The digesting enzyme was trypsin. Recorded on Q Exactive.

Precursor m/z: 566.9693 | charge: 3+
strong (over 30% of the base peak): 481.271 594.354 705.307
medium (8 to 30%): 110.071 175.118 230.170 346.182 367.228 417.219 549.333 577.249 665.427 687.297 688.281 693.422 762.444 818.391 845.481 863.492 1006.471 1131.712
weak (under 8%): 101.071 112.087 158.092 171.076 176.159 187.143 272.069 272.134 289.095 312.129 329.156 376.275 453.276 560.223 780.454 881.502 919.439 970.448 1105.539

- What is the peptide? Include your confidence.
  - [TMT6plex]-HNIVSTIQC[Carbamidomethyl]AGNR, confident

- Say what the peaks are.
  immonium Q at 101.07; immonium H at 110.07; immonium R-NH3 at 112.09; y1-NH3 at 158.09; y1 at 175.12; whole tag at 230.17; y2-NH3 at 272.13; internal-QC[Carbamidomethyl] at 289.10; y3-NH3 at 329.16; y3 at 346.18; b1 at 367.23; y4 at 417.22; a2 at 453.28; b2 at 481.27; y5-NH3 at 560.22; y5 at 577.25; b3 at 594.35; a4 at 665.43; y6-NH3 at 688.28; b4 at 693.42; y6 at 705.31; b5-H2O at 762.44; b5 at 780.45; y7 at 818.39; b6-H2O at 863.49; b6 at 881.50; y8 at 919.44; y9 at 1006.47; y10 at 1105.54

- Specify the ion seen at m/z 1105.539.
  It is y10 at m/z 1105.539: the last 10 residues (VSTIQCAGNR), charge 1+.

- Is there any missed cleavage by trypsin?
  Missed sites: 0.